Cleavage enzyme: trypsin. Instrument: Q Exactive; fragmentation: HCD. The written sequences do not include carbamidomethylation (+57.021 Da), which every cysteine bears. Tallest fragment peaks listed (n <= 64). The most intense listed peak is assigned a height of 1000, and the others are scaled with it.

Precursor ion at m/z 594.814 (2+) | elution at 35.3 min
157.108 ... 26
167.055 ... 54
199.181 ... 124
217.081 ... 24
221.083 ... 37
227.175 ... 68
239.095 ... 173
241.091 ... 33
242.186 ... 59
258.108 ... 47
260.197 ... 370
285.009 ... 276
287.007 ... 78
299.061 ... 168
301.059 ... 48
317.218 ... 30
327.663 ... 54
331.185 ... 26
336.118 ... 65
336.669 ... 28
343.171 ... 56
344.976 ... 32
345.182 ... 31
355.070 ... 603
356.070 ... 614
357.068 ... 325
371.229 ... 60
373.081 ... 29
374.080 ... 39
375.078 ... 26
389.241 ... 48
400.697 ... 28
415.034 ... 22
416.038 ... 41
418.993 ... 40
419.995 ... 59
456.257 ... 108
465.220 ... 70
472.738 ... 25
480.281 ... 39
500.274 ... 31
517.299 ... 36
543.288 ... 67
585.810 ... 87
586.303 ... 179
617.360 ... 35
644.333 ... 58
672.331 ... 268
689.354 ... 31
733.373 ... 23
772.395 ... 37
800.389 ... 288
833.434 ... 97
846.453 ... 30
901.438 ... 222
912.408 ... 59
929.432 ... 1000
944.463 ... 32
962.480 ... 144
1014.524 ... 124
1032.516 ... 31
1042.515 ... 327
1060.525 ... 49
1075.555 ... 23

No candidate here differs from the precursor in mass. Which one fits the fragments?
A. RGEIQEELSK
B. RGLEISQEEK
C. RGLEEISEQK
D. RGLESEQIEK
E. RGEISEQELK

Choose E, RGEISEQELK. Per candidate, the matched b and y ions number 6 for A, 4 for B, 4 for C, 11 for D and 16 for E.

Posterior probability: 0.99
Assignments:
y2	260.197
y3	389.241
y4	517.299
y6	733.373
y7	846.453
y9	1032.516
b3	343.171
b4	456.257
b5	543.288
b6	672.331
b6(2+)	336.669
b7	800.389
b7(2+)	400.697
b8	929.432
b8(2+)	465.220
b9	1042.515
y2-H2O	242.186
y3-H2O	371.229
y4-NH3	500.274
b6-H2O(2+)	327.663
b8-NH3	912.408
a6	644.333
a7	772.395
a8	901.438
a9	1014.524
precursor-H2O(2+)	585.810
precursor-NH3(2+)	586.303
internal SE	217.081
internal EQ	258.108